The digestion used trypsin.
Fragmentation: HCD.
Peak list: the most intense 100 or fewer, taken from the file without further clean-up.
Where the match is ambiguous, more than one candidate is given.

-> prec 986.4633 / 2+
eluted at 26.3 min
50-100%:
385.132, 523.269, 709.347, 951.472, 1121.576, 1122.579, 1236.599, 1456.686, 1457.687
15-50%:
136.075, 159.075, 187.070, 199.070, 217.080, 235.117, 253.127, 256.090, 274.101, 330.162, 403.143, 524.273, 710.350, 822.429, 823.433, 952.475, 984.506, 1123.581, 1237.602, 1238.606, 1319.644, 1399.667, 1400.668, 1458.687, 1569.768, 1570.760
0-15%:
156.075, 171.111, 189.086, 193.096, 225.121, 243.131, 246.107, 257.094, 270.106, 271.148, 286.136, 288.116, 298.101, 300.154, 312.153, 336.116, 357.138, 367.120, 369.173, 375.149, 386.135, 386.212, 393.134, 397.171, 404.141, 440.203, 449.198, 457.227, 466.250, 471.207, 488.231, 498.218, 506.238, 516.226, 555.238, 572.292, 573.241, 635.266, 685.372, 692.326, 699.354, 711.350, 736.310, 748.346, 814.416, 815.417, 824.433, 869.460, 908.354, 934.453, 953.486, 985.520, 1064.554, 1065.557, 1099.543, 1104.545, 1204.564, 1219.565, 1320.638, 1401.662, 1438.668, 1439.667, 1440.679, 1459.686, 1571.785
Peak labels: y1 (156.075), y2 (253.127), y4 (466.250), y5 (523.269), y6 (709.347), y7 (822.429), y8 (951.472), y9 (1064.554), y10 (1121.576), y11 (1236.599), y12 (1399.667), y13 (1456.686), y14 (1569.768), b2 (187.070), b3 (274.101), b4 (403.143), b5 (516.226), b6 (573.241), b7 (736.310), b9 (908.354), y2-H2O (235.117), y5-NH3 (506.238), y6-NH3 (692.326), y8-NH3 (934.453), y10-NH3 (1104.545), y11-NH3 (1219.565), y13-H2O (1438.668), y13-NH3 (1439.667), b3-H2O (256.090), b4-H2O (385.132), b5-H2O (498.218), b6-H2O (555.238), a2 (159.075), a3 (246.107), a4 (375.149), a5 (488.231), int(LG) (171.111), int(SE-CO) (189.086), int(SE-H2O) (199.070), int(SE) (217.080), int(EL-H2O) (225.121), int(EL) (243.131), int(ASE-H2O) (270.106), int(GGR) (271.148), int(DGI) (286.136), int(ASE) (288.116), int(ELG) (300.154), int(SEL-H2O) (312.153), int(SEL) (330.162), int(GYD) (336.116), int(LGYD) (449.198), int(WGGR) (457.227), immonium Y (136.075), b3-H2O M+1 (257.094), b4-H2O M+1 (386.135), y5 M+1 (524.273), y6 M+1 (710.350), y6 M+2 (711.350), y7 M+1 (823.433), y7 M+2 (824.433), y8 M+1 (952.475), y8 M+2 (953.486), y9 M+1 (1065.557), y10 M+1 (1122.579), y10 M+2 (1123.581), y11 M+1 (1237.602), y11 M+2 (1238.606), y12 M+1 (1400.668), y12 M+2 (1401.662), y13-NH3 M+1 (1440.679), y13 M+1 (1457.687), y13 M+2 (1458.687), y13 M+3 (1459.686), y14 M+1 (1570.760)
Proposed sequence: DASELGYDGIEIWGGRPH - 99%
Modifications: none
Monoisotopic mass: 1970.9123 Da
Precursor mass error: -0.1 ppm
Explained intensity: 90%
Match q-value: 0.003
Precursor neutral mass: 1970.912 Da
Peptide ends: one end was not made by the enzyme
Order not shown by the fragments: D1-A2, G15-R16